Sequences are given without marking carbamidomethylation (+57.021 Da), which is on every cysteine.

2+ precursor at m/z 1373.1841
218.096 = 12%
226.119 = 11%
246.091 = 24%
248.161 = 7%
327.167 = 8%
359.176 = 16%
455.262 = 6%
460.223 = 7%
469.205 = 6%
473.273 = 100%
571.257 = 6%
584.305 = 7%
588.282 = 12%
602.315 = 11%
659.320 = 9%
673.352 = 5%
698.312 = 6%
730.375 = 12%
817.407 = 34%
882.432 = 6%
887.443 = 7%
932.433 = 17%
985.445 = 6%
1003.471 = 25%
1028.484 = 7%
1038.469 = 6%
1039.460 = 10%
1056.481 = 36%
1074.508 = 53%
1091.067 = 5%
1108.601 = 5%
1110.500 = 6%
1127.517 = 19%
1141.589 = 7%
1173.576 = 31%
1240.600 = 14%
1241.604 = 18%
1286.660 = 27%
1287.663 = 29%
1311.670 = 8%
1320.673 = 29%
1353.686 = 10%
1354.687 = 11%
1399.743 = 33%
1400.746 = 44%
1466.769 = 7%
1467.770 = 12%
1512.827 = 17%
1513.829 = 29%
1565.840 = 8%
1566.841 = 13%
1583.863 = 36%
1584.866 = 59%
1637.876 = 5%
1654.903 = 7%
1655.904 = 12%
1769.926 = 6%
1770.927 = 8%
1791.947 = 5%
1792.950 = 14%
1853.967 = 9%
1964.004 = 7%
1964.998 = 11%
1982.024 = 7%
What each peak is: 248.16 (y2); 473.27 (y4); 602.32 (y5); 673.35 (y6); 730.38 (y7); 817.41 (y8); 932.43 (y9); 1003.47 (y10); 1074.51 (y11); 1173.58 (y12); 1286.66 (y13); 1399.74 (y14); 1512.83 (y15); 1583.86 (y16); 1654.90 (y17); 1769.93 (y18); 455.26 (y4-H2O); 584.31 (y5-H2O); 1566.84 (y16-NH3); 1637.88 (y17-NH3); 226.12 (internal PQ); 327.17 (internal PQT); 1287.66 (y13 M+1); 1400.75 (y14 M+1); 1513.83 (y15 M+1); 1584.87 (y16 M+1); 1655.90 (y17 M+1); 1770.93 (y18 M+1)
Potential peptides:
  [Acetyl]-NMITGAAQM[Oxidation]DAAILLVAADSGAEPQTK (0.70)
  [Acetyl]-NM[Oxidation]ITGAAQMDAAILLVAADSGAEPQTK (0.20)
Measured neutral mass: 2744.354 Da

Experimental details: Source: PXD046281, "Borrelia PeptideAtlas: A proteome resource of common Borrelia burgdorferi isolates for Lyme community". The sample derives from Borreliella burgdorferi. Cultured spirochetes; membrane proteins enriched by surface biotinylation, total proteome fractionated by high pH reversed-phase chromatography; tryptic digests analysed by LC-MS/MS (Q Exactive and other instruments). Experimental condition: run type: fraction series; strain: B31-5A4; extract: total proteome, high pH reversed-phase fractionation; fraction: fraction 3.